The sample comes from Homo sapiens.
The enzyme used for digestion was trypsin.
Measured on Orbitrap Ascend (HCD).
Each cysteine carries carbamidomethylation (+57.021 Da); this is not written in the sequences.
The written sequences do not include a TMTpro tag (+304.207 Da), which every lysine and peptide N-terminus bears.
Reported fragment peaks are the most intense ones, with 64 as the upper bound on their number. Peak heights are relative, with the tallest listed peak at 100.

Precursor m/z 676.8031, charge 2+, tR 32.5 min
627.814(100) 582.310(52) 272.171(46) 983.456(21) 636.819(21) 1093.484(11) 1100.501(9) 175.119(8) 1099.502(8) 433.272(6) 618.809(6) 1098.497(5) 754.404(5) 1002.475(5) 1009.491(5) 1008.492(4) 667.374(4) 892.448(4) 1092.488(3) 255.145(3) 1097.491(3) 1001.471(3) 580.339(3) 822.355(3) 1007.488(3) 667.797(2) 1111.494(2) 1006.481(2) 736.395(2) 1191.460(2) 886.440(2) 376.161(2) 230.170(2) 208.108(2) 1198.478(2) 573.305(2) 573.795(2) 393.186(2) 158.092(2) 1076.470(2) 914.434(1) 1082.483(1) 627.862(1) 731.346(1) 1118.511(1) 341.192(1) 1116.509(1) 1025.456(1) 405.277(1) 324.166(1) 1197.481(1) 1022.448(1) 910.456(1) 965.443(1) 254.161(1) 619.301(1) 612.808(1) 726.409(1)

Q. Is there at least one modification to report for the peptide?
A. Yes. Modification entry: phosphorylation on S6.

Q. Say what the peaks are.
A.
158.092: y1-NH3
175.119: y1
254.161: y2-H2O
255.145: y2-NH3
272.171: y2
341.192: y3-H3PO4
405.277: a1
433.272: b1
580.339: b2
627.814: parent-H3PO4 2+
667.374: b3
667.797: parent-H2O 2+
726.409: a4
736.395: b4-H2O
754.404: b4
822.355: y7-H3PO4
886.440: a5
914.434: b5
983.456: b6-H3PO4

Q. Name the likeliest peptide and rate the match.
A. QFSSCS(+79.97)PR (firm, 99%)

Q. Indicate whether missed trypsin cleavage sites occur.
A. None were missed.

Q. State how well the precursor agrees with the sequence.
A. Taking 676.8031 as the calculated m/z, the error equals 0.0 ppm.